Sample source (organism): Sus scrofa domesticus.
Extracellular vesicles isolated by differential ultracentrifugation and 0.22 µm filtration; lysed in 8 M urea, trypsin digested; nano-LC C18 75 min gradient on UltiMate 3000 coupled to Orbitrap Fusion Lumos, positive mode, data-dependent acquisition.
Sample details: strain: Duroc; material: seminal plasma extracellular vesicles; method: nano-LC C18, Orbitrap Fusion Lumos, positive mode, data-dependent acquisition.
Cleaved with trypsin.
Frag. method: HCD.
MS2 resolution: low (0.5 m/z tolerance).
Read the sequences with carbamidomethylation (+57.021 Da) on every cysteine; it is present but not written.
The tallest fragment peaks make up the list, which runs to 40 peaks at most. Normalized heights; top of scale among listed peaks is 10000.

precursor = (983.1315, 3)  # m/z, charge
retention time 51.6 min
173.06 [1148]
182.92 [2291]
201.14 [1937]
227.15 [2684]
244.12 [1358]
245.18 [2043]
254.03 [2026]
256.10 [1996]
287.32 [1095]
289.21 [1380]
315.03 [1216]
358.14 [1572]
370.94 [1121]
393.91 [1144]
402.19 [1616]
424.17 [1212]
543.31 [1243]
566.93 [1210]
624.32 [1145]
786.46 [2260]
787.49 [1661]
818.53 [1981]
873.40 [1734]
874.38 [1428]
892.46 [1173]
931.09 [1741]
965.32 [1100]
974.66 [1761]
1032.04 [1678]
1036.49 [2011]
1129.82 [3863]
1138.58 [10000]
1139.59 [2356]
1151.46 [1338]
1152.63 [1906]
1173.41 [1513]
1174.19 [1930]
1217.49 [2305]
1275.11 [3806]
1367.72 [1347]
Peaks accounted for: 786.46 [y(6)]; 393.91 [y(6)++]; 873.40 [y(7)]; 1036.49 [y(8)]; 1151.46 [y(9)]; 1367.72 [y(11)]; 1173.41 [y(22)++]; 1217.49 [y(23)++]; 201.14 [b(2)]; 1129.82 [b(23)++]; 974.66 [y(18)-H2O++]; 254.03 [b(3)-H2O]; 173.06 [a(2)]; 244.12 [a(3)]
Top hit: LSAQDSAPVLNGASGPDSEDYSPWAERK
Match confidence: 90%
Modifications: none
Calculated monoisotopic mass: 2946.3632 Da
Precursor mass error: +3.2 ppm
Share of listed intensity explained: 33%
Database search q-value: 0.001
Residues whose order the peaks leave open: L1-S2, A3-D5, A7-D17, S18-E19, W24-K28